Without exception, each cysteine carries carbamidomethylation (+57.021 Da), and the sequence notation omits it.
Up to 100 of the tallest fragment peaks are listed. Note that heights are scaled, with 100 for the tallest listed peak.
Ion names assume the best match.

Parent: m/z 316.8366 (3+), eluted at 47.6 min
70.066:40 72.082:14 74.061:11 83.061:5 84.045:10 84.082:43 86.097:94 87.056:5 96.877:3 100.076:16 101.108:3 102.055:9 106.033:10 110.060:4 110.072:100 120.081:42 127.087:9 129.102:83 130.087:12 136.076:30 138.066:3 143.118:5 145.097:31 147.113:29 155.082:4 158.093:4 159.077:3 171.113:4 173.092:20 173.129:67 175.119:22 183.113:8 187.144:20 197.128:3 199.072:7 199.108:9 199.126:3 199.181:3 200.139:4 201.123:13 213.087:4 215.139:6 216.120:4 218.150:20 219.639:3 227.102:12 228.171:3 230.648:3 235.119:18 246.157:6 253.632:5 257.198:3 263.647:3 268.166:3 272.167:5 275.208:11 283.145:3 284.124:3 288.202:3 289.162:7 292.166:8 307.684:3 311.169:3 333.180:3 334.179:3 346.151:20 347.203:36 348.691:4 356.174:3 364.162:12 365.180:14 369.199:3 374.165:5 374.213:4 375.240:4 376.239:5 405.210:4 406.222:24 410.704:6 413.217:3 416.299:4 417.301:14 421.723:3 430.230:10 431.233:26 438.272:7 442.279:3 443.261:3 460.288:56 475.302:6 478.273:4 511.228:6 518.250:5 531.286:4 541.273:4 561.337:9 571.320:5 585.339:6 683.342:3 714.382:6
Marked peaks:
70.066 → immonium P
74.061 → y1^2+
84.045 → immonium E-H2O
84.082 → immonium K-NH3
101.108 → immonium K
102.055 → immonium E
110.072 → immonium H
120.081 → immonium F
129.102 → y1-H2O
130.087 → y1-NH3
136.076 → immonium Y
147.113 → y1
219.639 → y3^2+
235.119 → b2
257.198 → y2-H2O
275.208 → y2
346.151 → b3-H2O
348.691 → y5-H2O^2+
364.162 → b3
406.222 → y6^2+
438.272 → y3
511.228 → b4
585.339 → y4
714.382 → y5
Match: HPEFYKK (0.99)
Molecular formula: C46H65N11O11
Calculated monoisotopic mass: 947.4865 Da
Matched intensity: 41%
Bond coverage: 6 of 6
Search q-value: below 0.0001
Order not shown by the fragments: none

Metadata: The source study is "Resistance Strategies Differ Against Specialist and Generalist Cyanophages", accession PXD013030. Experimental condition: organism: Synechococcus; treatment: cyanophage infection. Protease used: trypsin. MS2 spectra: HCD, acquired on Q Exactive.